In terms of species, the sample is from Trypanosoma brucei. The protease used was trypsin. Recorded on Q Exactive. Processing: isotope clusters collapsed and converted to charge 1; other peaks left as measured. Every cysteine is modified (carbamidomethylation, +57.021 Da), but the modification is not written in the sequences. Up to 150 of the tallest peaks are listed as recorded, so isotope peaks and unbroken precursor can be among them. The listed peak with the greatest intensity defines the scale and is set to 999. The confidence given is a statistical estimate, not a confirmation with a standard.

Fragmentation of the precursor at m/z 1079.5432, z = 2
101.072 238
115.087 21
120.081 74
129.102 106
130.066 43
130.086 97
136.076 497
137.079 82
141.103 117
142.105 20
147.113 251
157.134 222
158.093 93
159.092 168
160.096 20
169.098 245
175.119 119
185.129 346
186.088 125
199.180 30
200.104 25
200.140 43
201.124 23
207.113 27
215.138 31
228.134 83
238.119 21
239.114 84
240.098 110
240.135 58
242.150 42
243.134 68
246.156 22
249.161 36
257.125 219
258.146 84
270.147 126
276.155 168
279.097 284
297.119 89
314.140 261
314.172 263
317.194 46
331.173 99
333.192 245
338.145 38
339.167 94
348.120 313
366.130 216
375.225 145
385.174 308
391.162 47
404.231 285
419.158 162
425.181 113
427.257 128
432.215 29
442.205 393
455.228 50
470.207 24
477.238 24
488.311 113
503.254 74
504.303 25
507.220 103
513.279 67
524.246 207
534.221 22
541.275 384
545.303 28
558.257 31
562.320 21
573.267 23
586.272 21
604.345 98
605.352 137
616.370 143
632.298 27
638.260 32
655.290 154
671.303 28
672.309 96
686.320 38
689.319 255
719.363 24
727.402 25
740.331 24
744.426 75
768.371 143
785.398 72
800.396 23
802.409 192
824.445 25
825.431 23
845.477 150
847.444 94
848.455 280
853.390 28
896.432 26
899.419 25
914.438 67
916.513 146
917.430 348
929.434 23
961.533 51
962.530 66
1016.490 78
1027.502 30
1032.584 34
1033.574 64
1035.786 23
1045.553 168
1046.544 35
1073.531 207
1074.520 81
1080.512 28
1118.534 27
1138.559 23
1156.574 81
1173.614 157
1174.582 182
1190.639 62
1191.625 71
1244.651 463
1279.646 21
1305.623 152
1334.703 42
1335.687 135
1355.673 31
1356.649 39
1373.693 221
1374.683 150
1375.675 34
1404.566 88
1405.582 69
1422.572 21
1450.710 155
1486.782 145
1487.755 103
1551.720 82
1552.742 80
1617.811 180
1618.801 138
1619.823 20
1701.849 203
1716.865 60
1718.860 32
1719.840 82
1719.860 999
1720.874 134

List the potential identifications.
NAQQVMLQ[Deamidated]AQEATQQLVEK
Confidence: very high
Competing matches: none in contention

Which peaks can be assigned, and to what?
* 101.072 = immonium Q
* 129.102 = y1-H2O
* 130.086 = y1-NH3
* 147.113 = y1
* 158.093 = a2
* 186.088 = b2
* 258.146 = y2-H2O
* 276.155 = y2
* 297.119 = b3-NH3
* 314.172 = internal-LQ[Deamidated]A
* 375.225 = y3
* 425.181 = b4-NH3
* 442.205 = b4
* 488.311 = y4
* 513.279 = a5
* 524.246 = b5-NH3
* 541.275 = b5
* 616.370 = y5
* 655.290 = b6-NH3
* 672.309 = b6
* 727.402 = y6-NH3
* 744.426 = y6
* 768.371 = b7-NH3
* 785.398 = b7
* 845.477 = y7
* 896.432 = b8-H2O
* 914.438 = b8
* 916.513 = y8
* 1045.553 = y9
* 1156.574 = y10-NH3
* 1173.614 = y10
* 1244.651 = y11
* 1355.673 = y12-H2O
* 1373.693 = y12
* 1486.782 = y13
* 1617.811 = y14
* 1618.801 = y14+i

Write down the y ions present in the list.
y1, y2, y3, y4, y5, y6, y7, y8, y9, y10, y11, y12, y13 and y14.

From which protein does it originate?
Kinesin-like protein (Tb10.61.1750, Q388B7), residues 295 to 313.

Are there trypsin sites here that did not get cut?
Missed sites: 0.

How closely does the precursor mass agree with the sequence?
The calculated m/z comes out at 1079.5441, for an error of -0.8 ppm.